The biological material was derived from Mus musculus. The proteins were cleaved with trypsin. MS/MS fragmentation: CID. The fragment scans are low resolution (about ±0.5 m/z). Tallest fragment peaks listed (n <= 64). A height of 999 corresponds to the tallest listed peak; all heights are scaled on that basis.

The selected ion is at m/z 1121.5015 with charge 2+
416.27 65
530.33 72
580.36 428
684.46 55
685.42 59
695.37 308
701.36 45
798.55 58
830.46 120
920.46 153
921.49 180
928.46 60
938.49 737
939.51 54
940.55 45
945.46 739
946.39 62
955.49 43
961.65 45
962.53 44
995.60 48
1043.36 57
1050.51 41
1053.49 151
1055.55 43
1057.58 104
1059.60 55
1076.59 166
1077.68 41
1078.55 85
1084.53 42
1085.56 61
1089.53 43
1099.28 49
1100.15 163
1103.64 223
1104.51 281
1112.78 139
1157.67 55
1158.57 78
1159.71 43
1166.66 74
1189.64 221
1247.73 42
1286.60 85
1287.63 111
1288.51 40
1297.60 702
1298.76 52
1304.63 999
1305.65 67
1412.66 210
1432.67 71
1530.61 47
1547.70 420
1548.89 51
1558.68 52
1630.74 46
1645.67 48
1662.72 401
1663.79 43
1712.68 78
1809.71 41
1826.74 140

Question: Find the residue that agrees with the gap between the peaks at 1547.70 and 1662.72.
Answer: Observed 115.02, residue mass 115.03, matched to aspartate (D).

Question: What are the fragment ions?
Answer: y4 580.36, y5 695.37, y7 938.49, y8 1053.49, y9 1166.66, y10 1297.60, y11 1412.66, y14 1712.68, y15 1826.74, b1 416.27, b2 530.33, b4 701.36, b5 830.46, b6 945.46, b7 1076.59, b8 1189.64, b9 1304.63, b10 1432.67, b11 1547.70, b12 1662.72, y7-H2O 920.46, y7-NH3 921.49, y15-NH3 1809.71, b4-NH3 684.46, b6-NH3 928.46, b7-NH3 1059.60, b9-H2O 1286.60, b9-NH3 1287.63, b11-NH3 1530.61, b12-NH3 1645.67, prec-H2O^2 1112.78, y7 13C 939.51, b6 13C 946.39, b7 13C 1077.68, b9-NH3 13C 1288.51, y10 13C 1298.76, b9 13C 1305.65, b11 13C 1548.89, b12 13C 1663.79

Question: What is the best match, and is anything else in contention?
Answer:
1. [+229.1629]-WNGNEDMIDQDDLYER 0.99

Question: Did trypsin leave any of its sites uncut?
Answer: None.

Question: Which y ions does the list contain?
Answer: y4, y5, y7, y8, y9, y10, y11, y14 and y15.

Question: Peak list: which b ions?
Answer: b1, b2, b4, b5, b6, b7, b8, b9, b10, b11 and b12.